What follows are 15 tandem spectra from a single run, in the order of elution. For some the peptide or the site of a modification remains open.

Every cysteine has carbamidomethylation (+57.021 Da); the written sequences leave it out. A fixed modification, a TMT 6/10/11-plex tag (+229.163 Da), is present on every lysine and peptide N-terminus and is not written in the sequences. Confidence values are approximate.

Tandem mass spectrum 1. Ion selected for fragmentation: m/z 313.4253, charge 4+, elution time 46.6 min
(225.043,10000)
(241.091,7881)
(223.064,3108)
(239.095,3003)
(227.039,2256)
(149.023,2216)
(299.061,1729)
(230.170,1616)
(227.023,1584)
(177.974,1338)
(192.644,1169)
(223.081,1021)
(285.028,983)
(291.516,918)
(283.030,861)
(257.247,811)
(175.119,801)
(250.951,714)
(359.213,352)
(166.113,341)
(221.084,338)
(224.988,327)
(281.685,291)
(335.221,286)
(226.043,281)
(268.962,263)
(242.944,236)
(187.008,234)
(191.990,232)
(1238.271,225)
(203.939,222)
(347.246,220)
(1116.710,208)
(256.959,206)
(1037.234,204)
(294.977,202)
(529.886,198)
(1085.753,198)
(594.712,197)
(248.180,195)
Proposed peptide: none found
Neutral mass: 1249.672 Da

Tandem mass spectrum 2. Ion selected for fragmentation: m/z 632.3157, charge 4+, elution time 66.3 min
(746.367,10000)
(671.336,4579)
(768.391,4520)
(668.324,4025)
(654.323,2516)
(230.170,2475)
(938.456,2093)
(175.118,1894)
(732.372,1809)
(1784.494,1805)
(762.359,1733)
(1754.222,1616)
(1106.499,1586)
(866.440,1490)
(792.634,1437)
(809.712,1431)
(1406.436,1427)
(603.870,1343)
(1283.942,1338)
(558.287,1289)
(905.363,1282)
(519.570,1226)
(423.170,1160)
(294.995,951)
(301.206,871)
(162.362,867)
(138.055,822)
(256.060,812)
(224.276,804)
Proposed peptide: no confident match
Neutral mass: 2525.234 Da

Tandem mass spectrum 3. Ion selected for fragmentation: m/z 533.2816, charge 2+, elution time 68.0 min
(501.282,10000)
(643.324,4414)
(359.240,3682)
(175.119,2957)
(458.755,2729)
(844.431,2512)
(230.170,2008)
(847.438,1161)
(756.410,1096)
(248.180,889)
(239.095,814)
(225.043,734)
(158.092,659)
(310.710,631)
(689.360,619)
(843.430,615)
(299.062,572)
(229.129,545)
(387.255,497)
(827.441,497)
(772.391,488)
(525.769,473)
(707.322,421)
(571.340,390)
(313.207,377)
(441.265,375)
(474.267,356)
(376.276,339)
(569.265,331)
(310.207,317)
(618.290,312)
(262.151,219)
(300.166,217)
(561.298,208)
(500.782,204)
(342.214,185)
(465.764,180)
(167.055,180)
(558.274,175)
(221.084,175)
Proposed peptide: M(+15.99)QSDLAR
P(correct): 90%
Calculated monoisotopic mass: 1064.5487 Da; Bonds covered: 5 of 6; Protein: Periplakin (PPL, O60437); Position in protein: 52-58; Neutral mass: 1064.549 Da
Matched peaks: 158.092 -> y1-NH3 | 175.119 -> y1 | 229.129 -> y2-NH3 | 230.170 -> whole tag | 342.214 -> y3-NH3 | 359.240 -> y3 | 441.265 -> b2-CH4SO | 474.267 -> y4 | 501.282 -> precursor-CH4SO++ | 561.298 -> y5 | 643.324 -> b4-CH4SO | 689.360 -> y6 | 707.322 -> b4 | 756.410 -> b5-CH4SO | 827.441 -> b6-CH4SO

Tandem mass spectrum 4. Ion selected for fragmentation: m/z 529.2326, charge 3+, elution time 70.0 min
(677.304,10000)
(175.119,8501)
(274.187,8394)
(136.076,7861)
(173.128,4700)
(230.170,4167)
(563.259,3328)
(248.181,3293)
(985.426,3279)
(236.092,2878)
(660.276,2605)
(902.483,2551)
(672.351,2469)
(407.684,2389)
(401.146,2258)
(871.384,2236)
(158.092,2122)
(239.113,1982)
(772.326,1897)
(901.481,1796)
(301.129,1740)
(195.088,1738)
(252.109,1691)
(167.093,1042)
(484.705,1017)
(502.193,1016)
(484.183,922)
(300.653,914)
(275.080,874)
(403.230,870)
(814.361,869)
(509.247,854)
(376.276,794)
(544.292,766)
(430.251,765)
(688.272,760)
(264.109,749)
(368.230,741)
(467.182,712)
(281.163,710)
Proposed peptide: none found
Neutral mass: 1584.676 Da

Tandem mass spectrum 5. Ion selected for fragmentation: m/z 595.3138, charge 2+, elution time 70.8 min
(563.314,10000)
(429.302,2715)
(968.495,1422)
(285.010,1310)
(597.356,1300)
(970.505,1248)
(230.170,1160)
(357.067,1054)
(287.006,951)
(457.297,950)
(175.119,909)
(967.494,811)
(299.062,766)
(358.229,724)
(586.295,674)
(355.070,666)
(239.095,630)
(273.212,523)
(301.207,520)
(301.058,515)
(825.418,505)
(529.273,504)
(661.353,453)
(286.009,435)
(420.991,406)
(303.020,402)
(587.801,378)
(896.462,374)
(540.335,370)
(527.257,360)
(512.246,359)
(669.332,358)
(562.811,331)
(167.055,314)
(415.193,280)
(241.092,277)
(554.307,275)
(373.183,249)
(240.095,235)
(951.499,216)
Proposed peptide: no reliable match
Neutral mass: 1188.613 Da

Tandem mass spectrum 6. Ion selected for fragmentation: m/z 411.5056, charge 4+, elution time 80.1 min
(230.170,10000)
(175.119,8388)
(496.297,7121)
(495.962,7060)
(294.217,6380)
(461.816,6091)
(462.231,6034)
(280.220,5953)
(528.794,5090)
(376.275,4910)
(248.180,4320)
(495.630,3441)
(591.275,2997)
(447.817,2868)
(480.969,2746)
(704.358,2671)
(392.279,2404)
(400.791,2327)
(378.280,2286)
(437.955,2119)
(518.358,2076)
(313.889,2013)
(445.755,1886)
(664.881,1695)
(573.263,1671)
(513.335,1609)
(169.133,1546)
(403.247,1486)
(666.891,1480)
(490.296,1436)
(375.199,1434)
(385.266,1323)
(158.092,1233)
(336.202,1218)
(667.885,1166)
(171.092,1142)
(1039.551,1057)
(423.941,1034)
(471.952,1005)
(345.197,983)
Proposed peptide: KPVRLESAER
P(correct): 98%
Calculated monoisotopic mass: 1641.9932 Da; Bonds covered: 7 of 9; Protein: eEF1A lysine and N-terminal methyltransferase (METTL13, Q8N6R0); Position in protein: 232-241; Neutral mass: 1641.993 Da
Matched peaks: 158.092 -> y1-NH3 | 175.119 -> y1 | 230.170 -> whole tag | 294.217 -> b1++ | 313.889 -> b4+++ | 375.199 -> y3 | 392.279 -> b3++ | 461.816 -> b4-NH3++ | 462.231 -> y4 | 518.358 -> b5-NH3++ | 528.794 -> y9++ | 573.263 -> y5-H2O | 591.275 -> y5 | 704.358 -> y6 | 1039.551 -> y9-NH3

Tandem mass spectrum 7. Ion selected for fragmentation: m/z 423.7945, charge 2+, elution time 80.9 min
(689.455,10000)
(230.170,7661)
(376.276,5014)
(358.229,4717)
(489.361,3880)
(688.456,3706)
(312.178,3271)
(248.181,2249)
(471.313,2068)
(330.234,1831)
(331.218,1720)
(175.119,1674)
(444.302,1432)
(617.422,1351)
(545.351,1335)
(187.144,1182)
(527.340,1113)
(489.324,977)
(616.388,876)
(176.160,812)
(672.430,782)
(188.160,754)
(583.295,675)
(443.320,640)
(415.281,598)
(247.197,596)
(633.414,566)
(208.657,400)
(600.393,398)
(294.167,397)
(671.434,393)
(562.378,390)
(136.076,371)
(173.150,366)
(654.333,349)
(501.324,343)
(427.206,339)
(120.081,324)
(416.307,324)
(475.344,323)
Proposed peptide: unassigned
Neutral mass: 845.574 Da

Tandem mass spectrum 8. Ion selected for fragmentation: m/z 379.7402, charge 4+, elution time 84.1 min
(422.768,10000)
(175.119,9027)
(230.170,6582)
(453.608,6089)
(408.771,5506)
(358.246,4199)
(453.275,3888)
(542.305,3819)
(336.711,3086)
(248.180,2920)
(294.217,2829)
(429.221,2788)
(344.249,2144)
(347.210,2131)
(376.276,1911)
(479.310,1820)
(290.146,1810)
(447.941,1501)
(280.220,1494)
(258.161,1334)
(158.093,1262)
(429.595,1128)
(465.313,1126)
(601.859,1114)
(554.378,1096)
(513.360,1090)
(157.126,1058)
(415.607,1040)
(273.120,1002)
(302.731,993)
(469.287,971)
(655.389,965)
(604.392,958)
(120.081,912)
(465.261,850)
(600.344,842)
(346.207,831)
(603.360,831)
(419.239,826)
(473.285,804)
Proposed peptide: KQELLRDR
P(correct): 90%
Calculated monoisotopic mass: 1514.9299 Da; Bonds covered: 6 of 7; Protein: Serine/threonine-protein kinase 10 (STK10, O94804); Position in protein: 732-739; Neutral mass: 1514.932 Da
Matched peaks: 158.093 -> y1-NH3 | 175.119 -> y1 | 230.170 -> whole tag | 273.120 -> y2-NH3 | 290.146 -> y2 | 294.217 -> b1++ | 336.711 -> y5++ | 358.246 -> b2++ | 422.768 -> b3++ | 429.221 -> y3-NH3 | 465.261 -> y7++ | 479.310 -> b4++ | 542.305 -> y4-NH3 | 655.389 -> y5-NH3

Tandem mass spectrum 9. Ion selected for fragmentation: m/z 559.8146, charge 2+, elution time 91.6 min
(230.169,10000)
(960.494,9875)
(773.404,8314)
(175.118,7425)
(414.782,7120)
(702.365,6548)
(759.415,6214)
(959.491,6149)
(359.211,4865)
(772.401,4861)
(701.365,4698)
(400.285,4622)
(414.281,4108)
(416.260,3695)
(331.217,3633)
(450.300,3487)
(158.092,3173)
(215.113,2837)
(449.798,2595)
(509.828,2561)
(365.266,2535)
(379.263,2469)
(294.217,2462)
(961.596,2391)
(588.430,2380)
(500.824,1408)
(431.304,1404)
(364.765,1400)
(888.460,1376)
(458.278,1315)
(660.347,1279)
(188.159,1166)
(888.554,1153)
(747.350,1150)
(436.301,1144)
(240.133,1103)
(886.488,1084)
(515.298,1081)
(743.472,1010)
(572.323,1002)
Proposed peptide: no reliable match
Neutral mass: 1117.615 Da

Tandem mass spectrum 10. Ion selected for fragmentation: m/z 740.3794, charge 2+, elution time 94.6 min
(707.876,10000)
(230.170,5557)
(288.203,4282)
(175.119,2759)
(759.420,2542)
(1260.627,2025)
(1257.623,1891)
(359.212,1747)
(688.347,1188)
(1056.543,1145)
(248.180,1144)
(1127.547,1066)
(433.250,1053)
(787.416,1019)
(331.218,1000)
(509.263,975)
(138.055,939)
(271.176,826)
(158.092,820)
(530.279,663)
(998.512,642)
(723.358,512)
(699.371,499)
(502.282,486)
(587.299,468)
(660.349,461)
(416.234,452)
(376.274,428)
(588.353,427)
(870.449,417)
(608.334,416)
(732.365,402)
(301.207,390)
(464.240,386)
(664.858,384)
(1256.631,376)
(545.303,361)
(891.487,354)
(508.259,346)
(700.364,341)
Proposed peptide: unknown
Neutral mass: 1478.744 Da

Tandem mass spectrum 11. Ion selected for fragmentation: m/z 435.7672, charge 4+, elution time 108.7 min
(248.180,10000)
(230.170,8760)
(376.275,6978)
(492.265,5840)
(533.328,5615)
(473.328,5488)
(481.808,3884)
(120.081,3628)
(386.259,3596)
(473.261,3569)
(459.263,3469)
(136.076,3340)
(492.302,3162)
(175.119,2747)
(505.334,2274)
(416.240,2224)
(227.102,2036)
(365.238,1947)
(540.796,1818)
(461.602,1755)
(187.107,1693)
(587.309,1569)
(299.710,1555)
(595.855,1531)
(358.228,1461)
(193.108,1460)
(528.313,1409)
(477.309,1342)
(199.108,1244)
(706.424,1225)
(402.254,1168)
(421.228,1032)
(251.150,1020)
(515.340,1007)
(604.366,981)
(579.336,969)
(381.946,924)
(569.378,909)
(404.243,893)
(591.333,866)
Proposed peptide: VGFPMPRPRPK
P(correct): 65%
Neutral mass: 1739.040 Da
Matched peaks: 120.081 -> Imm-F | 230.170 -> whole tag | 376.275 -> y1 | 386.259 -> b2 | 473.328 -> y2 | 481.808 -> y6-NH3++ | 505.334 -> a3 | 533.328 -> b3 | 595.855 -> y8-NH3++ | 604.366 -> y8++

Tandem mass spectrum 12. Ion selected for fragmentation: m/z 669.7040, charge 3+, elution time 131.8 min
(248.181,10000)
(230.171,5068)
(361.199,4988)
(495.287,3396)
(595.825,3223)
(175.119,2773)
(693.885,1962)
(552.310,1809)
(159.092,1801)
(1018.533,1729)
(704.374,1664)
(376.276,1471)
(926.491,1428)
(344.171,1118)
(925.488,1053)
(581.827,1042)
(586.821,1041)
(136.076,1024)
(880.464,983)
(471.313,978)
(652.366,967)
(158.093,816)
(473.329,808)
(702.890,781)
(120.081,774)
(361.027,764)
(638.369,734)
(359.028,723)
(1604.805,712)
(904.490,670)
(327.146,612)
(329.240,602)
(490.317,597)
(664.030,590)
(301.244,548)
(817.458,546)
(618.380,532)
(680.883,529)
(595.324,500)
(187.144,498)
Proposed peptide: no reliable match
Neutral mass: 2006.090 Da

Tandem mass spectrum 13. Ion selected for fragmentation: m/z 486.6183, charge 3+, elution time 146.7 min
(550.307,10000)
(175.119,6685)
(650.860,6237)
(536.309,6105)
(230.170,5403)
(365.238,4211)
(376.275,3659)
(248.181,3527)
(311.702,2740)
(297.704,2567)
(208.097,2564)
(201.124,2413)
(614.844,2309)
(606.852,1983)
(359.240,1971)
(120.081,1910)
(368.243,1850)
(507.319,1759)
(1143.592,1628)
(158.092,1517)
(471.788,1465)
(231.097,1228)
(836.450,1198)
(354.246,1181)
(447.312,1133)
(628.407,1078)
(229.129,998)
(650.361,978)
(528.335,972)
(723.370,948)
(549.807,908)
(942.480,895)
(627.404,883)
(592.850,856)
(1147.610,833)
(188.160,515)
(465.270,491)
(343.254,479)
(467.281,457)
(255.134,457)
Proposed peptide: none found
Neutral mass: 1456.833 Da

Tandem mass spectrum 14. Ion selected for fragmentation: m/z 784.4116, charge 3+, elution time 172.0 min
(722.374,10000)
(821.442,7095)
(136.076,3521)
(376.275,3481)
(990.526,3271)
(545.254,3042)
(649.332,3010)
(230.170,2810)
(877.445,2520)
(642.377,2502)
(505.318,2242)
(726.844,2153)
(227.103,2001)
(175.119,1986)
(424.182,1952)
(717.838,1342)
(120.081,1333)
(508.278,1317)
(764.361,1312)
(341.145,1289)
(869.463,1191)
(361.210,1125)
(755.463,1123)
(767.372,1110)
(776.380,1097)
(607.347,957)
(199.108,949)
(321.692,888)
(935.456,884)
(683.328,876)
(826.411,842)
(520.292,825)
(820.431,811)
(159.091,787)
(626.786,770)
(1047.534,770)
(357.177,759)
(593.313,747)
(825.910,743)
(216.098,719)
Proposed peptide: MFVDVPENTVILDEMTLR
P(correct): 99%
Calculated monoisotopic mass: 2350.2115 Da; Bonds covered: 12 of 17; Protein: Serine-rich coiled-coil domain-containing protein 2 (CCSER2, Q9H7U1); Position in protein: 649-666; Neutral mass: 2350.213 Da
Matched peaks: 120.081 -> Imm-F | 175.119 -> y1 | 199.108 -> PE-CO internal | 216.098 -> NT internal | 227.103 -> PE internal | 230.170 -> whole tag | 341.145 -> PEN internal | 361.210 -> b1 | 508.278 -> b2 | 520.292 -> y4 | 607.347 -> b3 | 649.332 -> y5 | 722.374 -> b4 | 764.361 -> y6 | 821.442 -> b5 | 877.445 -> y7 | 990.526 -> y8 | 1047.534 -> b7

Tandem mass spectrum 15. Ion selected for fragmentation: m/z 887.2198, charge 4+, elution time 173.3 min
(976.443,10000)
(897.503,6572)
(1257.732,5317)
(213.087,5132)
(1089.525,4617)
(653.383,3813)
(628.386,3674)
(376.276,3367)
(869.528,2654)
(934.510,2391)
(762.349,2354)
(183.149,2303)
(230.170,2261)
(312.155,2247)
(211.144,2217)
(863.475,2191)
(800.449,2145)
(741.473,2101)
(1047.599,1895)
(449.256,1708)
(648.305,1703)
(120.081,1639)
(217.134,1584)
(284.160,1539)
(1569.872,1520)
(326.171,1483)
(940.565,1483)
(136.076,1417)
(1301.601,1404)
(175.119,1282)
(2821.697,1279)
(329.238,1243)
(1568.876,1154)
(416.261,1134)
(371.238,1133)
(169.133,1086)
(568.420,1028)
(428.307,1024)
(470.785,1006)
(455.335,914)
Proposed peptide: not identified
Neutral mass: 3544.850 Da

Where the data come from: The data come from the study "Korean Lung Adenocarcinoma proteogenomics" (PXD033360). Taxonomy: Homo sapiens. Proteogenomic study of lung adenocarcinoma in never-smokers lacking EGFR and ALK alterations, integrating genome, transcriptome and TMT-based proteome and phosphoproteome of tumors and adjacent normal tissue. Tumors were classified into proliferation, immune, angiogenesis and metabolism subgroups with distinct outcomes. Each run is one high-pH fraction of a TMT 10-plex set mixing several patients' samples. Sample details: material: lung tissue; clinical group: never-smoker lung adenocarcinoma without EGFR or ALK alteration; extract: tryptic peptides, high-pH reversed-phase fraction, global proteome; fraction: 10. Cleavage enzyme: trypsin. MS/MS on Q Exactive, fragmentation by HCD.